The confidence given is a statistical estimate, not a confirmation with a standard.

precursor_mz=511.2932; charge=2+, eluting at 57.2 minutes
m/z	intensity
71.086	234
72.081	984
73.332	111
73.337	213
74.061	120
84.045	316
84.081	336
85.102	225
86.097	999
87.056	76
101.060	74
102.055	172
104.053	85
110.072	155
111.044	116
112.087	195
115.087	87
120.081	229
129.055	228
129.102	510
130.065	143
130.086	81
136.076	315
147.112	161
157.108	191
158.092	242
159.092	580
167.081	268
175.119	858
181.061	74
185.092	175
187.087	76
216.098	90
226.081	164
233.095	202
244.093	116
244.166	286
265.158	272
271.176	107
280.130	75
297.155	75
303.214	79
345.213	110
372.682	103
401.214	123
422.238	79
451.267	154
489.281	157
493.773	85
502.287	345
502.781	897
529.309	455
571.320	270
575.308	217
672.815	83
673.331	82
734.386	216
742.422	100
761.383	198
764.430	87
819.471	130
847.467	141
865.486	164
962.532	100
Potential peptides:
1. RTLAEYLR, 99%
Theoretical neutral mass: 1020.5716 Da | Bond coverage: 5 of 7 | From protein: Proteasome subunit beta (NEMVEDRAFT_v1g193516, A7STW4) | Protein positions: 86-93 | Species: Nematostella vectensis | Precursor neutral mass: 1020.572 Da | Residues the ladder does not order: L3-E5
Peak assignments:
  175.119 y1+ +R
  451.267 y3+ +YL
  764.430 y6+ +LAE
  865.486 y7+ +T
  571.320 b5+
  734.386 b6+ +Y
  847.467 b7+ +L
  157.108 y1-H2O+
  158.092 y1-NH3+
  271.176 y2-NH3+
  819.471 a7+
  502.287 precursor-H2O++
  502.781 precursor-NH3++
  74.061 T immonium
  84.045 E-H2O immonium
  86.097 L/I immonium
  102.055 E immonium
  112.087 R-NH3 immonium
  136.076 Y immonium

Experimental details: Derived from Nematostella vectensis. Proteolytic enzyme: trypsin. These are HCD spectra acquired on Q Exactive.